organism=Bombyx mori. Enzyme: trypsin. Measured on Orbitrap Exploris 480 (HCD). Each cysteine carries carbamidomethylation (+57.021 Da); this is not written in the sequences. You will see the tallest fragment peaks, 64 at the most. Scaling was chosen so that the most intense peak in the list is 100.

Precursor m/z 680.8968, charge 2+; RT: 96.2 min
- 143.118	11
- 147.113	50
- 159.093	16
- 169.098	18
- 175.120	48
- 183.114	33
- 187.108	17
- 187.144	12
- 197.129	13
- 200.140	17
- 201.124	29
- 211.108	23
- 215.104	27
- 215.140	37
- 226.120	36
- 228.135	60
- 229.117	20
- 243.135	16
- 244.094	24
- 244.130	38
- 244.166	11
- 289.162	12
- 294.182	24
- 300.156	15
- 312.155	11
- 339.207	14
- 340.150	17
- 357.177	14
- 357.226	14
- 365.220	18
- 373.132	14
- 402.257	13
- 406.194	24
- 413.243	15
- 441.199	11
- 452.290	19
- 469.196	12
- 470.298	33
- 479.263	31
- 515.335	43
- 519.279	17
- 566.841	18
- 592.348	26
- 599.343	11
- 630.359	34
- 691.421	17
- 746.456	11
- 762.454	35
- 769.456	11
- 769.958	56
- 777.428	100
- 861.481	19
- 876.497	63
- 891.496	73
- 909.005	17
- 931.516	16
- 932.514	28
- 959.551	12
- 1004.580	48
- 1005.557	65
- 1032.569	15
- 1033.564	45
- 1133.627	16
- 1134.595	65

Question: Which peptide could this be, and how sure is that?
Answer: LDKLEAVINAFK
Certainty: 0.99
Alternative assignments: none

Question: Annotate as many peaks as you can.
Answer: 147.113 y1; 201.124 a2; 211.108 b2-H2O; 229.117 b2; 294.182 y2; 300.156 int EAV; 339.207 b3-H2O; 365.220 y3; 413.243 int LEAV; 452.290 b4-H2O; 470.298 b4; 479.263 y4; 566.841 y10^2; 592.348 y5; 599.343 b5; 691.421 y6; 762.454 y7; 769.456 b7; 891.496 y8; 1004.580 y9